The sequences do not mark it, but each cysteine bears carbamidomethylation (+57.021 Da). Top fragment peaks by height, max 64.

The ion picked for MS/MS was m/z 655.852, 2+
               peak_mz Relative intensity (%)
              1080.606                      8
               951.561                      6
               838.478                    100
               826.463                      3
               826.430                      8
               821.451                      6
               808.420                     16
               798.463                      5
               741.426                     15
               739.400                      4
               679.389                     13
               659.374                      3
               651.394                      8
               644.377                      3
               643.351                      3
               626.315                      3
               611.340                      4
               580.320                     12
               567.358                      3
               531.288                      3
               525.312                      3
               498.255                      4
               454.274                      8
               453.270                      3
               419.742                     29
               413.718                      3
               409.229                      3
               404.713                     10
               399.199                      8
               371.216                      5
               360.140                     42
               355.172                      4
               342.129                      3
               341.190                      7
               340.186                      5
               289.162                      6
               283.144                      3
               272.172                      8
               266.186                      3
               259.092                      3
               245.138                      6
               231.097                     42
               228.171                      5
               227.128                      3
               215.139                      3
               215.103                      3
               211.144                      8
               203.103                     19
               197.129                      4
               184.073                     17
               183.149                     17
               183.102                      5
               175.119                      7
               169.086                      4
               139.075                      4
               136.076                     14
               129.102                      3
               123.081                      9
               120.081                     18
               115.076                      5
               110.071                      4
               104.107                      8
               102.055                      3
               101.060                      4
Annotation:
* 175.119 = y1
* 289.162 = y2
* 531.288 = y4
* 644.377 = y5
* 741.426 = y6
* 371.216 = y6^2+
* 838.478 = y7
* 419.742 = y7^2+
* 951.561 = y8
* 1080.606 = y9
* 231.097 = b2
* 360.140 = b3
* 821.451 = y7-17
* 342.129 = b3-18
* 203.103 = a2
* 183.149 = internal IP-28
* 211.144 = internal IP
* 259.092 = internal EE
* 340.186 = internal EIP
* 453.270 = internal PLIE
* 102.055 = E immonium
Candidate: TEEIPPLIENR
Probability: 99%
Modified residues: none
Species: Gallus gallus
Precursor neutral mass: 1309.689 Da

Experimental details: A palaeoproteomic workflow was tested on laboratory paint reconstructions (mock-ups with egg or animal glue binders and various pigments, sampled as large and small samples) and then applied to micro-samples from a 15th-century panel painting to identify proteinaceous binders and their species of origin. This run is the large sample from paint mock-up C. enzyme=trypsin. Fragmentation was done with HCD.